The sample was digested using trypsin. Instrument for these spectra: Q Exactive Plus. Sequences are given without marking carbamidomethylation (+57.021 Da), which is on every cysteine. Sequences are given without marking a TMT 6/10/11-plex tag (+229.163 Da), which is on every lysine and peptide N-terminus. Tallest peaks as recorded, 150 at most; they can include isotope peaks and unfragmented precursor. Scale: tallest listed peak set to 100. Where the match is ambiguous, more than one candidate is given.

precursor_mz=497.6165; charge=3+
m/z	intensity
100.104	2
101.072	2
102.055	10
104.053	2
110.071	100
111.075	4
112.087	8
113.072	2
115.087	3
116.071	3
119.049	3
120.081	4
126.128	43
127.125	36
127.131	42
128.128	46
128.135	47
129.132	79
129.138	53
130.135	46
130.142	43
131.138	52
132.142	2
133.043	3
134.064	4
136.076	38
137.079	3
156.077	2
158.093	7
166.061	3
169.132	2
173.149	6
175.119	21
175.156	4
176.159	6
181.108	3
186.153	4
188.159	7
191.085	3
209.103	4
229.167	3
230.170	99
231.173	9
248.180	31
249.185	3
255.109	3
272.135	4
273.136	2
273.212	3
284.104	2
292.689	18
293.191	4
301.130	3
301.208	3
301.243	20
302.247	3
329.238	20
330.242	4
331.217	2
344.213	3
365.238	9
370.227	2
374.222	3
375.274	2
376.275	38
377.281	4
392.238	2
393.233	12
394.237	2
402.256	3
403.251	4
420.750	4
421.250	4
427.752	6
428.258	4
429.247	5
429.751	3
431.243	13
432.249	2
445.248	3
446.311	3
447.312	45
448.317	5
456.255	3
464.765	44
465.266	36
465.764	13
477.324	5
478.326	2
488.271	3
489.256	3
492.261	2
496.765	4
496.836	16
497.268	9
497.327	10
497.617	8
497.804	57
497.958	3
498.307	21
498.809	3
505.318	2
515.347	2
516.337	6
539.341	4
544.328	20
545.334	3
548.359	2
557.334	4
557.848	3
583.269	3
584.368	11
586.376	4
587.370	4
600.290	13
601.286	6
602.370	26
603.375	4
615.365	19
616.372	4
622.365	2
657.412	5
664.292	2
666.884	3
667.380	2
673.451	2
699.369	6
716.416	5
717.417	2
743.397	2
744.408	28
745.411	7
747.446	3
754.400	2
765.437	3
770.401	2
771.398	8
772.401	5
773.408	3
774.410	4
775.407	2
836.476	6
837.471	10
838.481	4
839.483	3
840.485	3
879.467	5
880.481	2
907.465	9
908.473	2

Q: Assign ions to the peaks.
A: 110.071 = imm(H) | 230.170 = tag ion | 129.132 = reporter ion | 129.138 = reporter ion | 131.138 = reporter ion | 128.135 = reporter ion | 128.128 = reporter ion | 130.135 = reporter ion | 447.312 = y2 | 130.142 = reporter ion | 126.128 = reporter ion | 127.131 = reporter ion | 376.275 = y1 | 136.076 = imm(Y) | 127.125 = reporter ion | 744.408 = b6 | 544.328 = b4 | 615.365 = b5 | 292.689 = y3 2+ | 431.243 = b3 | 584.368 = y3 | 102.055 = imm(E) | 231.173 = tag ion isotope | 907.465 = b7 | 497.617 = p 3+ | 745.411 = b6 isotope | 516.337 = a4 | 716.416 = a6 | 448.317 = y2 isotope | 293.191 = y3 2+ isotope | 616.372 = b5 isotope | 377.281 = y1 isotope | 111.075 = imm(H) isotope | 587.370 = a5 | 403.251 = a3 | 545.334 = b4 isotope | 374.222 = y4 2+ | 344.213 = b2 | 137.079 = imm(Y) isotope | 432.249 = b3 isotope | 908.473 = b7 isotope | 132.142 = reporter ion isotope | 717.417 = a6 isotope

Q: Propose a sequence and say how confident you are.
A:
- GGSLAEYHAK (secure)